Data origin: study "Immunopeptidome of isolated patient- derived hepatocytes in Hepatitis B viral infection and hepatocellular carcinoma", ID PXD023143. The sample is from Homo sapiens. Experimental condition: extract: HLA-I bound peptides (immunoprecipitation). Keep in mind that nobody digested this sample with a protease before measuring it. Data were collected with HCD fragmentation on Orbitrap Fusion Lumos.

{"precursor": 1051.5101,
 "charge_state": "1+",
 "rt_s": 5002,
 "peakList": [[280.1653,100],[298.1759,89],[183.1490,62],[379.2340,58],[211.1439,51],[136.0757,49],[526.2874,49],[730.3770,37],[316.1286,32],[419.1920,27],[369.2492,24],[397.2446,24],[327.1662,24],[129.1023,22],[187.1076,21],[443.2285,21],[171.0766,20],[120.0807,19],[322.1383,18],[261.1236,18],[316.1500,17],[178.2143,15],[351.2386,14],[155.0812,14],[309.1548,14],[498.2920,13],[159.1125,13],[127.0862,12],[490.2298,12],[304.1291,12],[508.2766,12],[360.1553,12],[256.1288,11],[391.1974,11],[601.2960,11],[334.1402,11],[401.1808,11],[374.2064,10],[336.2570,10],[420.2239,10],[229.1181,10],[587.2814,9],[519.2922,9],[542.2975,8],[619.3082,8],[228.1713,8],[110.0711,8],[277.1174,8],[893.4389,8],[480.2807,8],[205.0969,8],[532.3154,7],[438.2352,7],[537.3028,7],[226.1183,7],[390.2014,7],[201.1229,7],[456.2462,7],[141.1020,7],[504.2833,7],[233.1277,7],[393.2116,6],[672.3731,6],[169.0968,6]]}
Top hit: SAYPLSVEW
Match confidence: very high, 99%
Mods: none; Theoretical neutral mass: 1050.5022 Da; Backbone bonds with an ion: 6 of 8; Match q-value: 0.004; From protein: Periodic tryptophan protein 1 homolog (PWP1, Q13610); Precursor neutral mass: 1050.503 Da; Order not fixed by the main ion series: S1-A2, L5-S6
Explained peaks:
205.0969  y(1)
334.1402  y(2)
730.3770  y(6)
893.4389  y(7)
322.1383  b(3)
419.1920  b(4)
619.3082  b(6)
316.1286  y(2)-H2O
401.1808  b(4)-H2O
601.2960  b(6)-H2O
391.1974  a(4)
136.0757  imm(Y)